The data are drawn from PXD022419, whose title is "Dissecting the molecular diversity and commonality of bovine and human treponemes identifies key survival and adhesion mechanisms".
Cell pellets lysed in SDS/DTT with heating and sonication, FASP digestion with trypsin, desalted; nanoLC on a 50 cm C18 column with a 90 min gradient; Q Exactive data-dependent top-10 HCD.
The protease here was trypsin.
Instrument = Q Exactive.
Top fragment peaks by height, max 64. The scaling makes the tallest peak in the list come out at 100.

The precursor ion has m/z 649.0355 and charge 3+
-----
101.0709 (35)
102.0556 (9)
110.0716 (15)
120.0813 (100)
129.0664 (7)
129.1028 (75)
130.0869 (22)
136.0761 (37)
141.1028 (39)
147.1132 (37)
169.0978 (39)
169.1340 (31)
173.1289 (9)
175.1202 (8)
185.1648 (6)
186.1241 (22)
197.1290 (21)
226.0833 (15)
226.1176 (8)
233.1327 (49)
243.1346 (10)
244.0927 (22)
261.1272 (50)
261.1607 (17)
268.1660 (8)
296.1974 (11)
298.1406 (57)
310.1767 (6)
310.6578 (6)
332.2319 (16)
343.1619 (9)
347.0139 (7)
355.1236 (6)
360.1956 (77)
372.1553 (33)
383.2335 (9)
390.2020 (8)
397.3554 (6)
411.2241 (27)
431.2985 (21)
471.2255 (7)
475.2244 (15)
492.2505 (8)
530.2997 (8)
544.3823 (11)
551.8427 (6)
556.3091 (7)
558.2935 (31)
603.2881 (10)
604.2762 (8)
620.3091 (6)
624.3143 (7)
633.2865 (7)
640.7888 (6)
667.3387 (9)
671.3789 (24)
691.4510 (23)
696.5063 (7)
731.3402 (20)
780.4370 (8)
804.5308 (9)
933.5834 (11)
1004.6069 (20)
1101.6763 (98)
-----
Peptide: M(ox)LVDQQIPAELFLVGKK (99%)
PTMs: oxidation on M1
Formula: C89H149N21O25S
Matched intensity: 78%
Cleavages seen: 14 of 16
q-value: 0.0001
Protein: Phosphate acetyltransferase (HMPREF9195_00377, A0AA87NUD3)
Protein positions: 34-50
Measured neutral mass: 1944.085 Da
Peak assignments: [(147.11, "y1"), (332.23, "y3"), (431.30, "y4"), (544.38, "y5"), (691.45, "y6"), (804.53, "y7"), (933.58, "y8"), (1004.61, "y9"), (1101.68, "y10"), (261.13, "b2"), (360.20, "b3"), (475.22, "b4"), (603.29, "b5"), (731.34, "b6"), (129.10, "y1-H2O"), (130.09, "y1-NH3"), (197.13, "b2-CH4SO"), (296.20, "b3-CH4SO"), (411.22, "b4-CH4SO"), (667.34, "b6-CH4SO"), (233.13, "a2"), (141.10, "internal PA-CO"), (169.10, "internal PA"), (186.12, "internal GK"), (243.13, "internal EL"), (244.09, "internal DQ"), (261.16, "internal LF"), (298.14, "internal PAE"), (343.16, "internal VDQ"), (390.20, "internal ELF"), (558.29, "internal PAELF"), (671.38, "internal PAELFL"), (101.07, "immonium Q"), (102.06, "immonium E"), (120.08, "immonium F")]